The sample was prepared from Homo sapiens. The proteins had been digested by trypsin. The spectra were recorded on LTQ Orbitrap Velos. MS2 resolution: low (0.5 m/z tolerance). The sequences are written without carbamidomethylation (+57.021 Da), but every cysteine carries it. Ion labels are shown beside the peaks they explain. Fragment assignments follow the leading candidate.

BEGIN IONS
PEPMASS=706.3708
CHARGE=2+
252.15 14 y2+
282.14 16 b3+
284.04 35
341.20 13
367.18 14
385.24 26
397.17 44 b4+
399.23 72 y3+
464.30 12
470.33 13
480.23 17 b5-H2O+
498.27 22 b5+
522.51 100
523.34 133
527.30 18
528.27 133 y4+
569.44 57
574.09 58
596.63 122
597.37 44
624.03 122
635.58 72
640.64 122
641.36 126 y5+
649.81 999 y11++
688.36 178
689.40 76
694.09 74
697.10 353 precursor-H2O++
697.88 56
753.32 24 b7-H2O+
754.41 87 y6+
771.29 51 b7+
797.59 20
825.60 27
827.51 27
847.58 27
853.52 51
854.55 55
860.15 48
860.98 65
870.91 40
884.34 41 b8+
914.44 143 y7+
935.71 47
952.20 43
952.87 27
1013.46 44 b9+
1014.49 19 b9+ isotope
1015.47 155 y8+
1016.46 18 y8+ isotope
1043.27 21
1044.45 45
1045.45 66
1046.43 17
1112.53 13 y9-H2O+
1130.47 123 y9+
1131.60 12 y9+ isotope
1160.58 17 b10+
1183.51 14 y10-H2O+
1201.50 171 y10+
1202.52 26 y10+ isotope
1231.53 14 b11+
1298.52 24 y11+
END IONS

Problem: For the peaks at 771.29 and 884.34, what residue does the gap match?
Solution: The residue matching the gap of 113.05 is leucine or isoleucine (L/I), residue mass 113.08.

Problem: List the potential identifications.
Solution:
  LPADTCLLEFAR[Label:13C(6)] (confidence 99%)